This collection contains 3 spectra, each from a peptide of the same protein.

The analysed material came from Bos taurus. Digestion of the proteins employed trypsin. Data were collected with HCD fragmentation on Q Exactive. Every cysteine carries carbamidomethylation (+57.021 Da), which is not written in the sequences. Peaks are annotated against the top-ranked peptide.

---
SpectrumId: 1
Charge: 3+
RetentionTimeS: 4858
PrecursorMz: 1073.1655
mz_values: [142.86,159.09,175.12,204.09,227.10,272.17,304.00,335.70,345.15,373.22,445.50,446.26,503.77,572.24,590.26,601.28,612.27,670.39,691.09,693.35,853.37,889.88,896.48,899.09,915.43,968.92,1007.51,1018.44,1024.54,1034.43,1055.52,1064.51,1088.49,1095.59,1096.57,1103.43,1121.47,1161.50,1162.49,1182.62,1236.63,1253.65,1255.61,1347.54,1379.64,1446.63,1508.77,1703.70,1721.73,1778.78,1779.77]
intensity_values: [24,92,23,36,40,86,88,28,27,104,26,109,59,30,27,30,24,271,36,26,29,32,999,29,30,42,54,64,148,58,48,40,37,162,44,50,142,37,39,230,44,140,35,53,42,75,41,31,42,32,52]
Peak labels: y1 at 175.12, y2 at 272.17, y3 at 373.22, y6 at 670.39, y6++ at 335.70, y8 at 896.48, y9 at 1024.54, y10 at 1095.59, y11 at 1182.62, y12 at 1253.65, b9 at 1034.43, b10 at 1121.47, b12 at 1347.54, b13 at 1446.63, b16 at 1721.73, b17 at 1778.78, b17++ at 889.88, b19++ at 1018.44, b22++ at 1161.50, y9-NH3 at 1007.51, y9-H2O++ at 503.77, y12-NH3 at 1236.63, b10-H2O at 1103.43, b16-H2O at 1703.70, b21-H2O++ at 1088.49, internal PE at 227.10, internal PEVSST at 601.28, Imm-W at 159.09
Rank 1: EEDFFASHASPEVSSTGWASAQPEPSLTPR
How sure: secure

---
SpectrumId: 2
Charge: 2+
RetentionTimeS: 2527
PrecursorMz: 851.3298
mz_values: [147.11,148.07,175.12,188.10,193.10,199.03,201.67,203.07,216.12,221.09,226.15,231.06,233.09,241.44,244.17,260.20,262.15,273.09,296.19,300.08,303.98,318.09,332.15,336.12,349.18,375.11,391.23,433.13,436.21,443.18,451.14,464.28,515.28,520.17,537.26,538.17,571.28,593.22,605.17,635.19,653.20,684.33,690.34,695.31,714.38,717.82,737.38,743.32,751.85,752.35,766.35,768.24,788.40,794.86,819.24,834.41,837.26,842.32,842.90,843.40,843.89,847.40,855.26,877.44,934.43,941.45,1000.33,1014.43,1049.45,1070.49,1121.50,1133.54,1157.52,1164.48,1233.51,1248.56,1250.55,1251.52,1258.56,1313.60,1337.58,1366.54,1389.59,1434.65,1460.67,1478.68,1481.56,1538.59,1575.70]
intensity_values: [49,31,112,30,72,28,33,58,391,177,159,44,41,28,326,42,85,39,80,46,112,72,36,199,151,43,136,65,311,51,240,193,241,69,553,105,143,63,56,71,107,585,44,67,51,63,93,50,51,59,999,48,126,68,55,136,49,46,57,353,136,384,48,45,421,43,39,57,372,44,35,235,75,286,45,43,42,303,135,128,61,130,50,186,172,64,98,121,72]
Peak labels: y1 at 175.12, y2 at 262.15, y3 at 349.18, y4 at 436.21, y5 at 537.26, y6 at 684.33, y7 at 847.40, y8 at 934.43, y9 at 1049.45, y10 at 1164.48, y11 at 1251.52, y12 at 1366.54, y13 at 1481.56, y14 at 1538.59, b2 at 221.09, b3 at 336.12, b4 at 451.14, b5 at 538.17, b6 at 653.20, b8 at 855.26, y3-NH3 at 332.15, b5-H2O at 520.17, b6-H2O at 635.19, b8-H2O at 837.26, a2 at 193.10, prec-H2O++ at 842.32, internal DS at 203.07, internal DD at 231.06, internal DDS-H2O at 300.08, internal DDS at 318.09, internal GDDS at 375.11
Rank 1: YGDDSDDSYFTSSSR
How sure: secure

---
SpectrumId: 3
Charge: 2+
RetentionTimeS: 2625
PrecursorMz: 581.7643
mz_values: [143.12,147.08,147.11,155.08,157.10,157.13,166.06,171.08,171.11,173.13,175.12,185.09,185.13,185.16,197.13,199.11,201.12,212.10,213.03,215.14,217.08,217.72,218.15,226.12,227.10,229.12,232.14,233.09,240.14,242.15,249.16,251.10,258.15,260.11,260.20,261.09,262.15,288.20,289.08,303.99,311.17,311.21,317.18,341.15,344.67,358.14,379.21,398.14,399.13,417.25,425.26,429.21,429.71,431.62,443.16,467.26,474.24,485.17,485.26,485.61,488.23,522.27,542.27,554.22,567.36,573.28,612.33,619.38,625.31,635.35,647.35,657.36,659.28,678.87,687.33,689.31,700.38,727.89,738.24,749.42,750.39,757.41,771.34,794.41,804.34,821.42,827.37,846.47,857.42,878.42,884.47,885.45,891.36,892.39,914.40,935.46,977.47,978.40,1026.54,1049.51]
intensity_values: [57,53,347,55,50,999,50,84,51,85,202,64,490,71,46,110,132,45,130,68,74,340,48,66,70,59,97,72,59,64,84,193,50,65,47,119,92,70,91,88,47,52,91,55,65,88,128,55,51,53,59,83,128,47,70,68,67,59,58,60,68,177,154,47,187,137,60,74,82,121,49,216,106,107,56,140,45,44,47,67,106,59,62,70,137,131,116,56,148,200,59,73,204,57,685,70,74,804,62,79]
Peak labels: y1 at 175.12, y2 at 232.14, y3 at 379.21, y4 at 542.27, y5 at 689.31, y6 at 804.34, y7 at 891.36, y8 at 978.40, b2 at 185.13, y7-CH4SO at 827.37, y8-CH4SO at 914.40, a2 at 157.13
Rank 1: AISSDM[+15.9949]YFGR
How sure: secure

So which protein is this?
ADP-ribosylation factor GTPase-activating protein 3 (ARFGAP3, Q17R07).

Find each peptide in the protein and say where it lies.
EEDFFASHASPEVSSTGWASAQPEPSLTPR (148-177), YGDDSDDSYFTSSSR (342-356), AISSDMYFGR (427-436).

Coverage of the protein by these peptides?
11%, that is 55 of 517 residues.